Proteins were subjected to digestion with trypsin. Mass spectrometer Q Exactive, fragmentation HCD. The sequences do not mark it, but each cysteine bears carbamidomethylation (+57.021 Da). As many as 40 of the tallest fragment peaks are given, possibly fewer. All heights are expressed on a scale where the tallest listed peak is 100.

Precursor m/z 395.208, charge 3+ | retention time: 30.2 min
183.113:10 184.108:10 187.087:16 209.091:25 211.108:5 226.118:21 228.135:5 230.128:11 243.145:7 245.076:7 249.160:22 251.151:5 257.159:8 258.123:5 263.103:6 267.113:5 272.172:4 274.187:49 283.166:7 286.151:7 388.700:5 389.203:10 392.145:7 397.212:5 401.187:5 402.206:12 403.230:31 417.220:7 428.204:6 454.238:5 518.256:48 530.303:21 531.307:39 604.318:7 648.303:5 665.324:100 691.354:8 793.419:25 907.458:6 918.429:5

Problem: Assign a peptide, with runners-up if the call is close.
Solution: YLNKFDEVR (99%)

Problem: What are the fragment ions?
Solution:
m/z 274.187: y2
m/z 403.230: y3
m/z 518.256: y4
m/z 665.324: y5
m/z 793.419: y6
m/z 397.212: y6^2+
m/z 907.458: y7
m/z 454.238: y7^2+
m/z 257.159: y2-17
m/z 648.303: y5-17
m/z 388.700: y6-17^2+
m/z 249.160: a2
m/z 389.203: parent-18^3+
m/z 228.135: int. LN
m/z 243.145: int. NK
m/z 245.076: int. DE
m/z 263.103: int. FD
m/z 392.145: int. FDE

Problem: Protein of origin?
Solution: NAD-specific glutamate dehydrogenase (LMXM_15_1010, E9AQA0), residues 548 to 556.

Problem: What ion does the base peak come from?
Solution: m/z 665.324 is identified as y5, representing the last 5 residues (FDEVR), charge 1+.

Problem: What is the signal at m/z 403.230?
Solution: The ion y3 gives the peak at m/z 403.230; it corresponds to the last 3 residues (EVR), charge 1+.

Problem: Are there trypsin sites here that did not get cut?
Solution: Total missed: 1 (after K4).